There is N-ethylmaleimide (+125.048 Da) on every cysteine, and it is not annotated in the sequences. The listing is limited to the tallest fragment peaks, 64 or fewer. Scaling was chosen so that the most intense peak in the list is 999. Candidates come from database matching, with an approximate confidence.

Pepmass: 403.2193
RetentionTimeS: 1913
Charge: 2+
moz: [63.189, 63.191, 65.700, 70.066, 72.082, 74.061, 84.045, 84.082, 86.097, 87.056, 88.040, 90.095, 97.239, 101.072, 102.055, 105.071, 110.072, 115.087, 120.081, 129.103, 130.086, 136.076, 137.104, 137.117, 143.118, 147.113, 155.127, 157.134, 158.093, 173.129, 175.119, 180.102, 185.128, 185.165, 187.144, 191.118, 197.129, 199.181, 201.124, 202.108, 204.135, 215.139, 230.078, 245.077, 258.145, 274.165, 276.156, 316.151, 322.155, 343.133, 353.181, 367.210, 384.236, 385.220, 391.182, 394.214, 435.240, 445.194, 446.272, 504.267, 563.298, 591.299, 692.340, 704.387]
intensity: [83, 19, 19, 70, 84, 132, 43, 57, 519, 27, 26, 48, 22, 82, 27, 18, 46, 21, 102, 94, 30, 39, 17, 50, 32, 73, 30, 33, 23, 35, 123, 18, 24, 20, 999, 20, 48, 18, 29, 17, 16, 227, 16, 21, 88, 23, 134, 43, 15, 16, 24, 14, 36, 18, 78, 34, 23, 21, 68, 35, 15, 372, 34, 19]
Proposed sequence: TLSIDEK
Certainty: 0.99
Modified residues: none
Formula: C34H60N8O14
Calculated monoisotopic mass: 804.4229 Da
Precursor error: +1.4 ppm
Bonds covered: 6 of 6
Neutral mass: 804.424 Da
Residues whose order the peaks leave open: none
Explained peaks: {"a1": 74.06, "Imm-E-H2O": 84.05, "Imm-K-NH3": 84.08, "Imm-L/I": 86.10, "Imm-D": 88.04, "Imm-E": 102.06, "y1-H2O": 129.10, "y1-NH3": 130.09, "y1": 147.11, "internal-LS-CO": 173.13, "a2": 187.14, "b2-H2O": 197.13, "internal-LS": 201.12, "b2": 215.14, "internal-DE": 245.08, "y2-H2O": 258.15, "y2": 276.16, "internal-SID": 316.15, "y3": 391.18, "p-H2O^2": 394.21, "internal-SIDE": 445.19, "y4": 504.27, "y5": 591.30, "y6": 704.39}

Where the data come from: Taxon: Drosophila melanogaster. Sample details: strain: S2R+; material: cells; silac mix: Hakai knockdown (heavy) vs lacZ control knockdown (light), forward. Proteins were proteolysed with trypsin. Fragmentation by HCD; spectra measured on Q Exactive Plus.